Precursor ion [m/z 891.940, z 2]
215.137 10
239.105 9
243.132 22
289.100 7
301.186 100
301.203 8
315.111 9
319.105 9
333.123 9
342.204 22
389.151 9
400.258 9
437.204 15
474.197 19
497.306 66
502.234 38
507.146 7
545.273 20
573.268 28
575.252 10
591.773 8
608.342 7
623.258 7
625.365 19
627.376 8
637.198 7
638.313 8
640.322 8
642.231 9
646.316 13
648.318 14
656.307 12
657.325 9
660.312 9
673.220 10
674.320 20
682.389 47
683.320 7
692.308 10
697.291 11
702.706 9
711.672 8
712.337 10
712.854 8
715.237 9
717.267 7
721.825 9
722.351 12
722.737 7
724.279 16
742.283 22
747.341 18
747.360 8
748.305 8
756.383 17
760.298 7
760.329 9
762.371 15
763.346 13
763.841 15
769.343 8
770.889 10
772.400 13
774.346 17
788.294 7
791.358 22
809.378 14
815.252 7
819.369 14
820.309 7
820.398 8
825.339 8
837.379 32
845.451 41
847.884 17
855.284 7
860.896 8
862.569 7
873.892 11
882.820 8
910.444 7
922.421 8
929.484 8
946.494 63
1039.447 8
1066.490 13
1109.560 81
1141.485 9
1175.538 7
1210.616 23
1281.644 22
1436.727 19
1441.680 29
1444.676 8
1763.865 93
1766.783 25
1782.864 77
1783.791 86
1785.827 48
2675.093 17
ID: LEVC[+57.0215]ATYTYGQPVPGK 99%
Elemental formula: C80H123N19O25S
Explained intensity: 49%
Measured neutral mass: 1781.865 Da
Residues whose order the peaks leave open: L1-E2, P14-K16
What each peak is: 301.186 y(3)+ | 1109.560 y(10)+ | 1782.864 precursor+ | 497.306 y(5)+ | 946.494 y(9)+ | 682.389 y(7)+ | 845.451 y(8)+ | 502.234 b(4)+ | 837.379 b(7)+ | 1441.680 y(13)+ | 573.268 b(5)+ | 1210.616 y(11)+ | 342.204 b(3)+ | 1281.644 y(12)+ | 243.132 b(2)+ | 545.273 a(5)+ | 674.320 b(6)+ | 625.365 y(6)+ | 437.204 int ATYT | 762.371 y(14)-NH3++ | 819.369 b(7)-H2O+ | 656.307 b(6)-H2O+ | 215.137 a(2)+ | 712.337 y(13)-H2O++ | 770.889 y(14)++ | 333.123 int C[+57.0215]AT | 315.111 int C[+57.0215]AT-H2O | 389.151 int EVC[+57.0215] | 400.258 y(4)+ | 929.484 y(9)-NH3+ | 608.342 y(6)-NH3+

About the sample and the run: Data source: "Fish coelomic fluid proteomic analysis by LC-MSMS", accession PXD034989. The protein sample was treated with trypsin for digestion. Instrument for these spectra: timsTOF Pro.